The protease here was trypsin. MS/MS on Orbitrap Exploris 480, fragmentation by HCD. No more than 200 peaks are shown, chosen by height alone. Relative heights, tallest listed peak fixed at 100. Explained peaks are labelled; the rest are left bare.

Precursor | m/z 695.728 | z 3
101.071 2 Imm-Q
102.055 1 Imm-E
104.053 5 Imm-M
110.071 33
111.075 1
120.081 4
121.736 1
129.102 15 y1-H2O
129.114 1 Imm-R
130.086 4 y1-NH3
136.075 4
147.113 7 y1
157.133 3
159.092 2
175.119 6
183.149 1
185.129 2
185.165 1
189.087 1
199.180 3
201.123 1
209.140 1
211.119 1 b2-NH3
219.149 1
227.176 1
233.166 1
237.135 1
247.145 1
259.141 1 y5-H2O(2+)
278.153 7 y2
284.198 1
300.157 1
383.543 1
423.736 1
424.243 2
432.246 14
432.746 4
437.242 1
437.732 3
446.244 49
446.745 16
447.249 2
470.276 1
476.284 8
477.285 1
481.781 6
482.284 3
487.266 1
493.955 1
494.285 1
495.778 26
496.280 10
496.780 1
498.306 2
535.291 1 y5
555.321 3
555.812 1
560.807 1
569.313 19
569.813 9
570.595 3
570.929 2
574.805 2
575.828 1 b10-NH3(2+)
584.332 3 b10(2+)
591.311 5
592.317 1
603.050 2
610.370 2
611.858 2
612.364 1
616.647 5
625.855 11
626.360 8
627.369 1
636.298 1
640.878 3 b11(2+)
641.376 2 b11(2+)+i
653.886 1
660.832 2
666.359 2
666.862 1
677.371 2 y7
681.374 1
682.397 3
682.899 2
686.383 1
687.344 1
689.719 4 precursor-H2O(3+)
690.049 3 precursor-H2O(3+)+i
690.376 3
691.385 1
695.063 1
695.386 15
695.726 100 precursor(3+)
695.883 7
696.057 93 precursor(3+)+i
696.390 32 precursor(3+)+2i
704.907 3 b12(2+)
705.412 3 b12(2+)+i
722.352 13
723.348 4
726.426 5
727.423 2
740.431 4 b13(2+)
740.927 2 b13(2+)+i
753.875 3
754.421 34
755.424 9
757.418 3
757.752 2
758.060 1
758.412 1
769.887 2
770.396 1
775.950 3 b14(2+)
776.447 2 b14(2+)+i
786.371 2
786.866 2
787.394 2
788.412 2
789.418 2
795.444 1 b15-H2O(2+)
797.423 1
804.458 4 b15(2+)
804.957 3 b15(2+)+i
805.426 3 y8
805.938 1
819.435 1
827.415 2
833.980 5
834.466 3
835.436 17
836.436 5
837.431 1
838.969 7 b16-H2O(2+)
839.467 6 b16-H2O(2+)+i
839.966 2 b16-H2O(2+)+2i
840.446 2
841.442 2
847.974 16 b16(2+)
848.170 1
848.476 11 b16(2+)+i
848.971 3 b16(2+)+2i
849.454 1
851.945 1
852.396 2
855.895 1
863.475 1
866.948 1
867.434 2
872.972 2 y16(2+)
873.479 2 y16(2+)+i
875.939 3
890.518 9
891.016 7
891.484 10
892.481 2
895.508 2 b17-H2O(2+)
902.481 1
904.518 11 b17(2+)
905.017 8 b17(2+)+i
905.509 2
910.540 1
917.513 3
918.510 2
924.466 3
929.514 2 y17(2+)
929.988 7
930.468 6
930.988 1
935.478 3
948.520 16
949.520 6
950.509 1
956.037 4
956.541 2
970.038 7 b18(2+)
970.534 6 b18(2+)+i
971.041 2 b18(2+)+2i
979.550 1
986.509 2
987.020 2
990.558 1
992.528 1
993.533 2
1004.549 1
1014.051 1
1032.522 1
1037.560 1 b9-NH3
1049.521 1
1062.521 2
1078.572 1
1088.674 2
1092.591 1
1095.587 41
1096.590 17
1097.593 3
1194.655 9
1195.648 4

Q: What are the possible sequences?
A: ARIPLRESMLLQAAGSIMK [99%]